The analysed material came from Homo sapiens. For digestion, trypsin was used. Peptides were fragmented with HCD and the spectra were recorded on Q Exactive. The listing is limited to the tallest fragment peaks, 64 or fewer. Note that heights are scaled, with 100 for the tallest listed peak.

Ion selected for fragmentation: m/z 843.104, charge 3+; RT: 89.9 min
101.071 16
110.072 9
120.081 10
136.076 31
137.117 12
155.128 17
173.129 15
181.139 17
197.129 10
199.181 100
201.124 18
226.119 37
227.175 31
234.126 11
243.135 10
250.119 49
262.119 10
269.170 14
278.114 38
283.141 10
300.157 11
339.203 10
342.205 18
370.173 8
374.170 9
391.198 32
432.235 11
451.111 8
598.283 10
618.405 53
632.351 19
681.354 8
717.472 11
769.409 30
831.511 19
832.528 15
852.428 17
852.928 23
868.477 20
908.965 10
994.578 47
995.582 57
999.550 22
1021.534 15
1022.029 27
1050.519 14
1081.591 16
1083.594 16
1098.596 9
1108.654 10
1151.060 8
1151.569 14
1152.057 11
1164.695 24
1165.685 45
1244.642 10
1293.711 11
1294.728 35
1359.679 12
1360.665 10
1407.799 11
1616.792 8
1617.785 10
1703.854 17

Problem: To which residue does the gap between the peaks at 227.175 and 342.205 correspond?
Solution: The spacing of 115.030 matches aspartate (D), whose residue mass is 115.027.

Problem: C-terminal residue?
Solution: K (lysine).

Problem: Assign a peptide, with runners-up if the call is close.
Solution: IIDSGPQLSGSLDYNVVHSLYNK[Label:13C(6)15N(2)] [99%]

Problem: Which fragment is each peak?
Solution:
immonium Q: 101.07
immonium H: 110.07
immonium Y: 136.08
y1-18: 137.12
y1: 155.13
a2: 199.18
b2: 227.18
y2: 269.17
internal GPQ: 283.14
internal PQL: 339.20
b3: 342.21
internal SGPQ: 370.17
internal LYN: 391.20
y3: 432.24
y5: 632.35
y6: 769.41
y15(2+): 852.43
y15(2+) 13C: 852.93
y7: 868.48
y16(2+): 908.97
y18(2+): 1021.53
y18(2+) 13C: 1022.03
y9: 1081.59
y21(2+): 1151.06
y21(2+) 13C: 1151.57
y10: 1244.64
y11: 1359.68
y15: 1703.85